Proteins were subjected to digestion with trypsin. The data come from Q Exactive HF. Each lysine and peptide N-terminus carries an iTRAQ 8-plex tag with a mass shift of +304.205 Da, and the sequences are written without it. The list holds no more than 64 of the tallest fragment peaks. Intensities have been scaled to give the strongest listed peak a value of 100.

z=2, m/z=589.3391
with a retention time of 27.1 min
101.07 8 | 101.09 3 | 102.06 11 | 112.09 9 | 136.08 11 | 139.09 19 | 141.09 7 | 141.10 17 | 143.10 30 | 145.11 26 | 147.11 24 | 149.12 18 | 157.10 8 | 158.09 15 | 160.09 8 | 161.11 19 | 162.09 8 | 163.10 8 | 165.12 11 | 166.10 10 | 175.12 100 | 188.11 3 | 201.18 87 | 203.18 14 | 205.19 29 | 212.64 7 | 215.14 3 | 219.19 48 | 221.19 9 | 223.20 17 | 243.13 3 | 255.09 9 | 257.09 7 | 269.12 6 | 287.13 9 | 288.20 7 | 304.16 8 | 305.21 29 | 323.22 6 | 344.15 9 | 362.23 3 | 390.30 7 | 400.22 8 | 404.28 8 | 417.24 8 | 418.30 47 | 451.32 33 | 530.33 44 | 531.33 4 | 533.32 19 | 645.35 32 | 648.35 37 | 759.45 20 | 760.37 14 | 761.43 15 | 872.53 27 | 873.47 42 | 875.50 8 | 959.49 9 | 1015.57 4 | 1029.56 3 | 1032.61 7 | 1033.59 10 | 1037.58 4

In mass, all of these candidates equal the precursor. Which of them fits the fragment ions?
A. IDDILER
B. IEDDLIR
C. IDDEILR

A = IDDILER.

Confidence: 98%
Peak labels: 102.06 = immonium E | 112.09 = immonium R-NH3 | 158.09 = y1-NH3 | 175.12 = y1 | 287.13 = y2-NH3 | 304.16 = y2 | 305.21 = tag ion | 344.15 = int. DDI | 390.30 = a1 | 400.22 = y3-NH3 | 417.24 = y3 | 418.30 = b1 | 530.33 = y4 | 533.32 = b2 | 645.35 = y5 | 648.35 = b3 | 760.37 = y6 | 761.43 = b4